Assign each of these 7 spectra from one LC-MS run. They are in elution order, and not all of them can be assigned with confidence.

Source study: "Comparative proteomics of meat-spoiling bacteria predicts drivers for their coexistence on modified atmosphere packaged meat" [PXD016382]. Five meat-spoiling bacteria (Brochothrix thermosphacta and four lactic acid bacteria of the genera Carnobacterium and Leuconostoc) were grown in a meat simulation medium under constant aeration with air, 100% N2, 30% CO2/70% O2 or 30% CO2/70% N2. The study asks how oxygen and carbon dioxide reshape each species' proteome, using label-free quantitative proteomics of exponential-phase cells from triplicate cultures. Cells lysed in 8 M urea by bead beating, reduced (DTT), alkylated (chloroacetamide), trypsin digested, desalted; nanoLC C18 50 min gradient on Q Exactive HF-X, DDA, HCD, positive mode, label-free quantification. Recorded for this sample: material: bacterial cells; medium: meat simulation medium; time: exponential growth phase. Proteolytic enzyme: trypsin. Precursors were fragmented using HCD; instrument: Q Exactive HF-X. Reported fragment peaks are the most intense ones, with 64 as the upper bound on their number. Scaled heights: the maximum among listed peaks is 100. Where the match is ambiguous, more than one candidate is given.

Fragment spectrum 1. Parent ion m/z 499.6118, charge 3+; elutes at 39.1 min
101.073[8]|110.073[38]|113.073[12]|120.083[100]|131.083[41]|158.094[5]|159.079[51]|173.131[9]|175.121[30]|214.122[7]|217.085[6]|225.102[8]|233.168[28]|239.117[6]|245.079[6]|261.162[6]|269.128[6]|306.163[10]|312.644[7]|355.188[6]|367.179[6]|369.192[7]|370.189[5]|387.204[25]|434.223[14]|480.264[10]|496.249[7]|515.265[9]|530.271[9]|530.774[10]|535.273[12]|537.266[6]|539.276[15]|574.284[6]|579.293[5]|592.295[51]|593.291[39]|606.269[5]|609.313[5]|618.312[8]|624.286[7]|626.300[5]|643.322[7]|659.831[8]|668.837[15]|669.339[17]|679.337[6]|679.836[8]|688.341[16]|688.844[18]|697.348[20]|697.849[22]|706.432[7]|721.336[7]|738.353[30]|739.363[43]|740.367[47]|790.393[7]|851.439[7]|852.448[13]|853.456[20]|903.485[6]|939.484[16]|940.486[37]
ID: ITQHIIFQQPDR isolated at M+1 - highly likely, 95%
Peak annotations: 120.083 is imm(F) | 110.073 is imm(H) | 175.121 is y1 | 387.204 is y3 | 480.264 is b4 | 515.265 is y4 | 101.073 is imm(Q) | 706.432 is b6 | 643.322 is y5 | 790.393 is y6 | 369.192 is y3-H2O | 903.485 is y7 | 367.179 is int. TQH | 158.094 is y1-NH3 | 626.300 is y5-NH3

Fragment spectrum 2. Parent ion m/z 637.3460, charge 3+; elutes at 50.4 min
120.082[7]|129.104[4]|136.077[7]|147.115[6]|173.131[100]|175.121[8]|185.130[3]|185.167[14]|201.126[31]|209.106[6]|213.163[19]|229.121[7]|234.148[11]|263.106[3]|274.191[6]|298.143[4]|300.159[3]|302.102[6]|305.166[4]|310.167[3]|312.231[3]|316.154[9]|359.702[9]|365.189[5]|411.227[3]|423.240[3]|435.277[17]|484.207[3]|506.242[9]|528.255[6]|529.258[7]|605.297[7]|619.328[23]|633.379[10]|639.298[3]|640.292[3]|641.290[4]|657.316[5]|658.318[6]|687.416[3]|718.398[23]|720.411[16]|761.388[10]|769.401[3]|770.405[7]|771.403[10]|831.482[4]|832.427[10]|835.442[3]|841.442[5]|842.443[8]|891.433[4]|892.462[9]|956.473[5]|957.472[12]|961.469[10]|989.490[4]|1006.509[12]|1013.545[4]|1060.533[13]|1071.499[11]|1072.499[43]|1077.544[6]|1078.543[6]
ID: HAPEAIVLANGDSPIFTR isolated at M+2 - almost certain, 99%
Peak annotations: 718.398 is b7 | 619.328 is b6 | 720.411 is y6 | 1006.509 is y9 | 633.379 is y5 | 359.702 is b7^2 | 892.462 is y8 | 506.242 is b5 | 175.121 is y1 | 120.082 is imm(F) | 209.106 is b2 | 1078.543 is y10+i | 1077.544 is y10 | 831.482 is b8 | 298.143 is int. APE | 310.167 is b6^2 | 423.240 is y3 | 411.227 is int. PEAI | 835.442 is y7

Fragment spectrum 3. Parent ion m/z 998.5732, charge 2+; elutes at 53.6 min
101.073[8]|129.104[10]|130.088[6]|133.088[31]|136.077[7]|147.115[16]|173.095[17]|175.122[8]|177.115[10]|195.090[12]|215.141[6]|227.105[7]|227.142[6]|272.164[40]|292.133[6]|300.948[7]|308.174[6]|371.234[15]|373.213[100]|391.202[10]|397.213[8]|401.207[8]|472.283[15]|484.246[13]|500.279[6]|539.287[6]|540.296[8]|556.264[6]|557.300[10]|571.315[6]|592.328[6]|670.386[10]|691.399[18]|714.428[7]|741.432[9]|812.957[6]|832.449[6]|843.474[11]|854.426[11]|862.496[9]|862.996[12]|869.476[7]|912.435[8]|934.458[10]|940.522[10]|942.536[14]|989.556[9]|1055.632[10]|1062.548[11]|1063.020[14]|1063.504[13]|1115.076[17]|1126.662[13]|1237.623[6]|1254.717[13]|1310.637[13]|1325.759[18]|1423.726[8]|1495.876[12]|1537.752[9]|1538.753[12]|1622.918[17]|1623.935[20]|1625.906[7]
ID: TAVVEGLAQAIVENKVPEK isolated at M+1 - almost certain, 99%
Peak annotations: 373.213 is y3 | 272.164 is b3 | 1623.935 is b16+i | 1325.759 is y12 | 1622.918 is b16 | 173.095 is b2 | 147.115 is y1 | 371.234 is b4 | 472.283 is y4 | 942.536 is y8 | 1254.717 is y11 | 1126.662 is y10 | 862.996 is y16^2+i | 1495.876 is y14 | 843.474 is y7 | 129.104 is y1-H2O | 1055.632 is y9 | 557.300 is b6 | 940.522 is b10 | 670.386 is b7 | 862.496 is y16^2 | 741.432 is b8 | 989.556 is precursor-NH3^2 | 101.073 is imm(Q) | 869.476 is b9 | 714.428 is y6 | 227.105 is int. PE | 812.957 is y15^2 | 539.287 is b6-H2O | 500.279 is b5 | 130.088 is y1-NH3

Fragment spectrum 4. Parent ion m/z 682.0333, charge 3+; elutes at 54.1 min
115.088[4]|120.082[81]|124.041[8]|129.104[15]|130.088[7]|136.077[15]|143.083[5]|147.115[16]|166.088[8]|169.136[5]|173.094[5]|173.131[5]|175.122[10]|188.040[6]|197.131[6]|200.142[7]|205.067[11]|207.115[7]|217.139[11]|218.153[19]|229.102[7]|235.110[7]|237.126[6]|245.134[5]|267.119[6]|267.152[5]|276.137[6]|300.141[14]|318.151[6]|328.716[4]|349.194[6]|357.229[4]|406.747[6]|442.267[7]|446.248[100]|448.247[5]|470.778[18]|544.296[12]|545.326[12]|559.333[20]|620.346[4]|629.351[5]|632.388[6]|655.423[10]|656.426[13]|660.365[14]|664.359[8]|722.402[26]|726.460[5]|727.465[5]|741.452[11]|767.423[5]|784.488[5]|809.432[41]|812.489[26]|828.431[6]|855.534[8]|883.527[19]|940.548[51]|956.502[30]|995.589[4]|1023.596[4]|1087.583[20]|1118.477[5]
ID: AGFIRPVAAGM(ox)FSYLPMAK isolated at M+1 - almost certain, 99%
Peak annotations: 446.248 is y4 | 120.082 is imm(F) | 940.548 is b10 | 809.432 is y7 | 956.502 is y8 | 812.489 is b8 | 722.402 is y6 | 559.333 is y5 | 1087.583 is b11 | 218.153 is y2 | 883.527 is b9 | 470.778 is b10^2 | 147.115 is y1 | 136.077 is imm(Y) | 129.104 is y1-H2O | 660.365 is precursor-CH4SO^3 | 300.141 is int. PMA | 544.296 is b11^2 | 545.326 is b5 | 205.067 is int. GM(ox) | 741.452 is b7 | 855.534 is a9 | 229.102 is int. PM | 130.088 is y1-NH3 | 235.110 is int. FS | 442.267 is b9^2 | 200.142 is y2-H2O | 207.115 is int. FS-CO | 276.137 is b3 | 349.194 is y3 | 406.747 is b8^2 | 197.131 is int. PV | 784.488 is a8 | 169.136 is int. PV-CO | 143.083 is int. AA | 115.088 is int. AA-CO

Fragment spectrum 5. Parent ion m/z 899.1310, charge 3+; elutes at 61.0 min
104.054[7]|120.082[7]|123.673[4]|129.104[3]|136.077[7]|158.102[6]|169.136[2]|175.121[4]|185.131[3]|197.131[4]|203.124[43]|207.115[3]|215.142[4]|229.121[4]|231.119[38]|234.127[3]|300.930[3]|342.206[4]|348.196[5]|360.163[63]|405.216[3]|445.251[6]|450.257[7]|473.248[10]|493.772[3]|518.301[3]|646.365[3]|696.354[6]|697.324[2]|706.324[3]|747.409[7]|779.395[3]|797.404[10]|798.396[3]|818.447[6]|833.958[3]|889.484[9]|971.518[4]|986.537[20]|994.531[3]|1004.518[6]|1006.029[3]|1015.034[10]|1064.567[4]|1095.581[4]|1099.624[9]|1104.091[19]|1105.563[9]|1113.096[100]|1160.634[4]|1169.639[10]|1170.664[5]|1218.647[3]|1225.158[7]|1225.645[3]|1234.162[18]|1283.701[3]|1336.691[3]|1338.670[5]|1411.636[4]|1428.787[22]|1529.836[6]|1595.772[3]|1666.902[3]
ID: SFYDTFGGHASALGLAISPENLSALR isolated at M+1 - about even, 60%
Peak annotations: 986.537 is y9 | 1099.624 is y10 | 136.077 is imm(Y) | 120.082 is imm(F) | 450.257 is y8^2 | 1170.664 is y11 | 175.121 is y1 | 1411.636 is b14 | 706.324 is b14^2 | 207.115 is a2 | 1595.772 is b16 | 493.772 is y9^2 | 697.324 is b14-H2O^2

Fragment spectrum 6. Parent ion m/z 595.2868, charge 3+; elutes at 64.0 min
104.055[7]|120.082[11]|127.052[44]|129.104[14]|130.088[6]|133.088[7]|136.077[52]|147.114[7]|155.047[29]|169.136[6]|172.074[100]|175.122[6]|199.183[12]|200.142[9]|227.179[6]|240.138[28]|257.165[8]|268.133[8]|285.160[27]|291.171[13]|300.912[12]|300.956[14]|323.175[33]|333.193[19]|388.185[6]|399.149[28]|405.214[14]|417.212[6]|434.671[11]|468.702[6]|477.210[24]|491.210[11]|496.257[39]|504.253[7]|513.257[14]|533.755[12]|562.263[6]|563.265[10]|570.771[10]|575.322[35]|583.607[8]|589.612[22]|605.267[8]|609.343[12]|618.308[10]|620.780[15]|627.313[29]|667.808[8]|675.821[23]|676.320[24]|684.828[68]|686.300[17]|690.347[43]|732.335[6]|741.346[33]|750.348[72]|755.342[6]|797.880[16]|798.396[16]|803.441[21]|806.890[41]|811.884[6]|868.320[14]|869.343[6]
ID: GNLMDIDAIIDGLNSGK + a calcium ion in place of two protons (+37.947 Da) (site open) - highly likely, 90%
Peak annotations: 172.074 is b2 | 750.348 is y14^2 | 684.828 is y13^2 | 690.347 is y7 | 806.890 is y15^2 | 575.322 is y6 | 741.346 is y14-H2O^2 | 627.313 is y12^2 | 155.047 is b2-NH3 | 285.160 is b3 | 676.320 is y13-NH3^2 | 675.821 is y13-H2O^2 | 589.612 is precursor-NH3^3 | 803.441 is y8 | 797.880 is y15-H2O^2 | 868.320 is b8 | 405.214 is y4 | 129.104 is y1-H2O | 291.171 is y3 | 199.183 is int. II-CO | 570.771 is y11^2 | 618.308 is y12-H2O^2 | 257.165 is a3 | 268.133 is b3-NH3 | 104.055 is imm(M) | 147.114 is y1 | 227.179 is int. II | 388.185 is y4-NH3 | 562.263 is y11-NH3^2 | 130.088 is y1-NH3

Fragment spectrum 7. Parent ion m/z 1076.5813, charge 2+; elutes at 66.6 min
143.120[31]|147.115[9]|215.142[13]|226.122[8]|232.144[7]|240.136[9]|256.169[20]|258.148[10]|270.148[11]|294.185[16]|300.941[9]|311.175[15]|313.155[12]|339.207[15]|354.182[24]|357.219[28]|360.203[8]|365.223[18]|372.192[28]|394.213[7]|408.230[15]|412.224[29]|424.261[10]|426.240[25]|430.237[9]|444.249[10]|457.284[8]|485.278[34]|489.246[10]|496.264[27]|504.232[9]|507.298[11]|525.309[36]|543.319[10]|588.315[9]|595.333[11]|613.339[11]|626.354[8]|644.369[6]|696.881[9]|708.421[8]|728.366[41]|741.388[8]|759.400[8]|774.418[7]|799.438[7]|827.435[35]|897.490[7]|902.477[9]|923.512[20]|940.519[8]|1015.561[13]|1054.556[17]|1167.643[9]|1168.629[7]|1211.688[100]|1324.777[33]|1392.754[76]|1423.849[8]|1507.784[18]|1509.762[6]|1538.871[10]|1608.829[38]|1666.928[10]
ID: AAITSVTDPQLMSQLVMAFK isolated at M+1 - almost certain, 99%
Peak annotations: 1392.754 is y12 | 1608.829 is y14 | 525.309 is b6-H2O | 357.219 is b4 | 496.264 is y4 | 426.240 is b5-H2O | 923.512 is y8 | 256.169 is b3 | 1507.784 is y13 | 365.223 is y3 | 1054.556 is y9 | 294.185 is y2 | 339.207 is b4-H2O | 215.142 is int. IT | 595.333 is y5 | 444.249 is b5 | 543.319 is b6 | 147.115 is y1 | 1167.643 is y10 | 696.881 is y12^2 | 708.421 is y6 | 759.400 is b8 | 626.354 is b7-H2O | 226.122 is int. PQ | 741.388 is b8-H2O | 644.369 is b7